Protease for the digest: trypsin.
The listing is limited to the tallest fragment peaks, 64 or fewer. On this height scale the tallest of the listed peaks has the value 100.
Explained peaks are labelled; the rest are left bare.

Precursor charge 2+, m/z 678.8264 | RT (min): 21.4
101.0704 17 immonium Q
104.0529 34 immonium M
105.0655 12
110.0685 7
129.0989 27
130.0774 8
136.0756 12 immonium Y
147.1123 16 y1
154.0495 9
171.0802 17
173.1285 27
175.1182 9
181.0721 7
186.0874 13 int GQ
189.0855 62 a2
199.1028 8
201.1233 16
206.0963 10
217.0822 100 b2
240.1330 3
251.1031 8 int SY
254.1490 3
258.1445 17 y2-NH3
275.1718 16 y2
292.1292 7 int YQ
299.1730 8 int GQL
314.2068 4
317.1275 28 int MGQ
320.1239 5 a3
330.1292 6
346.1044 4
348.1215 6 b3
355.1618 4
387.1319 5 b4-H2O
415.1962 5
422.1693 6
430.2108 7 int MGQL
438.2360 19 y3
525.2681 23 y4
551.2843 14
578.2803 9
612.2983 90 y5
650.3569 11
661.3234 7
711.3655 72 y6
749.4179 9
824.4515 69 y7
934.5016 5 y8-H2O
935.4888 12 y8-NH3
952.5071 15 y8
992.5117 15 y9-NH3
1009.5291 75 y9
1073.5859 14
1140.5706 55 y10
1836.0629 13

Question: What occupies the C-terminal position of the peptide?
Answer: Lysine (K).

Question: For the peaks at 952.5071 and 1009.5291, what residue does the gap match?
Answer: The gap amounts to 57.0220; the matching residue is glycine (G) at residue mass 57.0215.

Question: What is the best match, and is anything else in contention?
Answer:
1) SEMGQLVSSYQK | 99%

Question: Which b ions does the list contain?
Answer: b2 and b3.

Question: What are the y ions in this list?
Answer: y1, y2, y3, y4, y5, y6, y7, y8, y9 and y10.

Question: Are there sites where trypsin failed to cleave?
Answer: No, none.